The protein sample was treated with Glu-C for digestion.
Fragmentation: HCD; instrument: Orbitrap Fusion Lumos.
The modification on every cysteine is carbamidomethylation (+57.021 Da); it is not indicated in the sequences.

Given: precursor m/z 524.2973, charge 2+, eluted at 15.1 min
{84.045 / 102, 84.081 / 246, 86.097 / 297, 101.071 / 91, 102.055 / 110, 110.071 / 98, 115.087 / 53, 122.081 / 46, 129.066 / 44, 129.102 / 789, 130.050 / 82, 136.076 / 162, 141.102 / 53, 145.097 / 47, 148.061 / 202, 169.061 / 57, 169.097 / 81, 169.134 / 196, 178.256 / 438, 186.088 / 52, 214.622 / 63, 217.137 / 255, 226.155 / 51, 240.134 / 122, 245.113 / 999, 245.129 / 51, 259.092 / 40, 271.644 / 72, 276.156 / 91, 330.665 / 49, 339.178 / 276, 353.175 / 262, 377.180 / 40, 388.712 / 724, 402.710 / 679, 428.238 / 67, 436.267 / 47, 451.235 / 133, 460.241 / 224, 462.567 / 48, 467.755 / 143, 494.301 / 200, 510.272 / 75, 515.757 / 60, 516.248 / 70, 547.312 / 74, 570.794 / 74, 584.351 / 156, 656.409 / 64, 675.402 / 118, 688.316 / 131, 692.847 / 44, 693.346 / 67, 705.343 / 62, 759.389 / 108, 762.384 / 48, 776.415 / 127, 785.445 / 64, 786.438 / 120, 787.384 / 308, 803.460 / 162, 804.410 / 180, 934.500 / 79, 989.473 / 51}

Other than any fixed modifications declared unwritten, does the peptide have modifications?
Nope.

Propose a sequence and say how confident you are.
  LMQKTGLKE | very high

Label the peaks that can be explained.
| m/z | ion |
|---|---|
| 84.045 | immonium E-H2O |
| 84.081 | immonium K-NH3 |
| 86.097 | immonium L/I |
| 101.071 | immonium Q |
| 102.055 | immonium E |
| 130.050 | y1-H2O |
| 148.061 | y1 |
| 217.137 | a2 |
| 245.129 | b2 |
| 276.156 | y2 |
| 467.755 | y8 2+ |
| 547.312 | y5 |
| 675.402 | y6 |
| 785.445 | y7-H2O |
| 786.438 | y7-NH3 |
| 803.460 | y7 |
| 934.500 | y8 |

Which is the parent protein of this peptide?
Serine/threonine-protein kinase PRP4 homolog (PRP4K, Q13523), residues 724 to 732.

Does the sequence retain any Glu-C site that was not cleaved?
None.

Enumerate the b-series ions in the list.
b2.